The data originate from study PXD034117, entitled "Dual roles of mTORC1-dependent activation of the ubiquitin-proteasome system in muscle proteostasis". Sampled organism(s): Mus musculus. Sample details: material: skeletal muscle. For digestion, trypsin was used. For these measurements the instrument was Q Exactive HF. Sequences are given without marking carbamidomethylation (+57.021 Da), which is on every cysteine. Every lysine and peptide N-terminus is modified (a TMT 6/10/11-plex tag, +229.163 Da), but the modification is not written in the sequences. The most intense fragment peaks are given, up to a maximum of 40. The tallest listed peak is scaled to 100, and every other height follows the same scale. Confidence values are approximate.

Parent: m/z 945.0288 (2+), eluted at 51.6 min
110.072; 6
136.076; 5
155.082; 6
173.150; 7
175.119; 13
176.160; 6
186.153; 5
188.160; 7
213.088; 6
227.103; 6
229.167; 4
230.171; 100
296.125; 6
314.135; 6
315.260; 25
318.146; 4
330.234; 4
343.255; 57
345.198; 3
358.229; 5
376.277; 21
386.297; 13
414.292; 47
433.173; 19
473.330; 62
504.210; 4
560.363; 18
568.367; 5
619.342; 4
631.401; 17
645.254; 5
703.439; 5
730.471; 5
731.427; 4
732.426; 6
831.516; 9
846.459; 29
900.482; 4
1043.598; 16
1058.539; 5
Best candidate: LAPGYDPDTVASPK (99%)
Elemental formula: C80[13C]8H139N17[15N]2O26 | Monoisotopic mass: 1888.0348 Da | Intensity explained: 86% | Backbone bonds with an ion: 11 of 13 | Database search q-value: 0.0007 | Neutral mass: 1888.043 Da | Order not shown by the fragments: P3-G4, P7-D8
Marked peaks: immonium Y (136.076), internal-PG (155.082), internal-DP (213.088), whole tag (230.171), internal-PDT-H2O (296.125), internal-PDT (314.135), a_1 (315.260), internal-PGY (318.146), b_1 (343.255), y_1 (376.277), a_2 (386.297), b_2 (414.292), internal-PGYD (433.173), y_2 (473.330), y_3 (560.363), b_4 (568.367), y_4 (631.401), internal-PGYDPD (645.254), a_5 (703.439), y_5 (730.471), b_5 (731.427), y_6 (831.516), b_6 (846.459), y_8 (1043.598), b_8 (1058.539)